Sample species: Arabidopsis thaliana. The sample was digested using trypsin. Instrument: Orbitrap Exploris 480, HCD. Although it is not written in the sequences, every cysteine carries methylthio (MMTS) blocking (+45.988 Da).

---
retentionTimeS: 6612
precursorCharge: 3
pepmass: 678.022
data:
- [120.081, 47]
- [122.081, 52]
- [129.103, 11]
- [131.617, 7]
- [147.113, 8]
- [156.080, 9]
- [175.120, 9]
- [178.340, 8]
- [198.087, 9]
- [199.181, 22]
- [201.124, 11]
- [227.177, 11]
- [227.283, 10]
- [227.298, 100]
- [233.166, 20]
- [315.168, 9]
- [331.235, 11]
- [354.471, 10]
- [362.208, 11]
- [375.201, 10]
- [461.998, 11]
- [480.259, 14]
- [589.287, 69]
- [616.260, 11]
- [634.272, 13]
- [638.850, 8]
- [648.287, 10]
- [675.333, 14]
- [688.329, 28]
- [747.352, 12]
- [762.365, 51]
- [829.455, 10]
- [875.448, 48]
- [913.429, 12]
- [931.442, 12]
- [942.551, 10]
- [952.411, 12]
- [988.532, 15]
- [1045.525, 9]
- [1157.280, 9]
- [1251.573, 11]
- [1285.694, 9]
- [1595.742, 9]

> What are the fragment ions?
y1 +K: 147.113
y3 +LA: 331.235
y6 +NDD: 675.333
y7 +S: 762.365
y8 +I: 875.448
y9 +L: 988.532
y12 +PSL: 1285.694
b2 +LI: 227.177
b7: 648.287
b8 +V: 747.352
b10 +PS: 931.442
y1-H2O: 129.103
y2-NH3: 201.124
b10-H2O: 913.429
a2: 199.181
internal-ISN: 315.168

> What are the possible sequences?
* LIGCGSAVPSLLISNDDLAK [almost certain]